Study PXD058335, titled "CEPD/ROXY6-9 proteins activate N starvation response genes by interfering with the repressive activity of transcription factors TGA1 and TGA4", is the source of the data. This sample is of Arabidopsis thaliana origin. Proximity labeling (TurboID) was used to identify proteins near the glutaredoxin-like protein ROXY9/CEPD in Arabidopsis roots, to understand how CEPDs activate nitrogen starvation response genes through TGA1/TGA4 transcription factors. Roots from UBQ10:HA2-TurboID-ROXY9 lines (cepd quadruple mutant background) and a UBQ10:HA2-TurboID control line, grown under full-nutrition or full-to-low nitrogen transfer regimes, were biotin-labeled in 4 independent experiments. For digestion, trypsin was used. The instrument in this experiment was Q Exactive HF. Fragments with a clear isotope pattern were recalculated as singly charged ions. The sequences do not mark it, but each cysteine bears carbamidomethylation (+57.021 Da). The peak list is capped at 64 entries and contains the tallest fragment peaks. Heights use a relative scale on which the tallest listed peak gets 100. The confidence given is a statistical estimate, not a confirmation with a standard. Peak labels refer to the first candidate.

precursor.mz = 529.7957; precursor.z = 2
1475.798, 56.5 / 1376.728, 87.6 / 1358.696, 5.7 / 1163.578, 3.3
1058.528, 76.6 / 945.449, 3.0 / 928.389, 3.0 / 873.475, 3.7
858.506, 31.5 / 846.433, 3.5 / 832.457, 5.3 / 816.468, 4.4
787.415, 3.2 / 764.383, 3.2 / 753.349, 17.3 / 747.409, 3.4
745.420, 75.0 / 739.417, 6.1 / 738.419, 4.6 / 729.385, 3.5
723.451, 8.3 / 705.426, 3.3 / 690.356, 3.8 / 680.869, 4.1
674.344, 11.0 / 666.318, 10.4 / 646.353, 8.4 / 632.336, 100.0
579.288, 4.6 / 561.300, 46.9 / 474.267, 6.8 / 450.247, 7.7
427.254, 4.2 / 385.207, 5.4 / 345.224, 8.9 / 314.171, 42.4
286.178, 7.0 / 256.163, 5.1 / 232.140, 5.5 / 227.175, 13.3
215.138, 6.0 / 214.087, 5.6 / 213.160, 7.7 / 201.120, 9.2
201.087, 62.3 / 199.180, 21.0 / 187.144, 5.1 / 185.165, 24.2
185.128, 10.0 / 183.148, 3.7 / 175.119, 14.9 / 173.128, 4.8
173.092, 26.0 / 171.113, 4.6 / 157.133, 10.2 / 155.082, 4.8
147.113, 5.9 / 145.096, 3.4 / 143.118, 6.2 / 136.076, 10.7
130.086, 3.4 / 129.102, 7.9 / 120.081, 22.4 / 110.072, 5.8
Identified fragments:
y1	175.119
y2	232.140
y3	345.224
y4	474.267
y5	561.300
y6	632.336
y7	745.420
y8	858.506
b2	201.087
b3	314.171
b4	427.254
a2	173.092
a3	286.178
int. LG-CO	143.118
int. LA-CO	157.133
int. LG	171.113
int. LA	185.128
int. IL-CO	199.180
int. IL	227.175
Sequence: AEILASELGR, 0.99
Modifications: none | Elemental formula: C45H79N13O16 | Calculated mass: 1057.5768 Da | Precursor error: +0.1 ppm | Matched intensity: 50% | Bond coverage: 8 of 9 | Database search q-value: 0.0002 | Observed mass: 1057.577 Da | Order not shown by the fragments: A1-E2